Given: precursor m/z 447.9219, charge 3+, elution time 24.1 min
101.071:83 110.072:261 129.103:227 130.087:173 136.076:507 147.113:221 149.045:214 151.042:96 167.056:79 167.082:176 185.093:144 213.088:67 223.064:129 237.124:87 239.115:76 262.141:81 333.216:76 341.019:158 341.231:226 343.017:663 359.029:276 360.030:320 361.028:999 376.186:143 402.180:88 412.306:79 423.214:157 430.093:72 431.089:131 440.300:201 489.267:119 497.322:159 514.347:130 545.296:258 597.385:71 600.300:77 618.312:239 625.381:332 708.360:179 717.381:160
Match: RALVGQVEINDK 0.99
Calculated monoisotopic mass: 1340.7412 Da; Precursor mass error: +2.0 ppm; From protein: 2-isopropylmalate synthase 2, mitochondrial (LEU9, Q12166); Protein positions: 494-505; Stretches of unproven order: R1-L3
Fragment annotation:
101.071  imm(Q)
129.103  y1-H2O
130.087  y1-NH3
147.113  y1
262.141  y2
341.231  b3
376.186  y3
412.306  a4
440.300  b4
489.267  y4
497.322  b5
597.385  a6
600.300  y5-H2O
618.312  y5
625.381  b6
717.381  y6

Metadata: Source species: Saccharomyces cerevisiae. Recorded for this sample: material: mitochondria; method: Orbitrap Exploris 480, DDA positive mode. Peptides were produced with trypsin as the protease.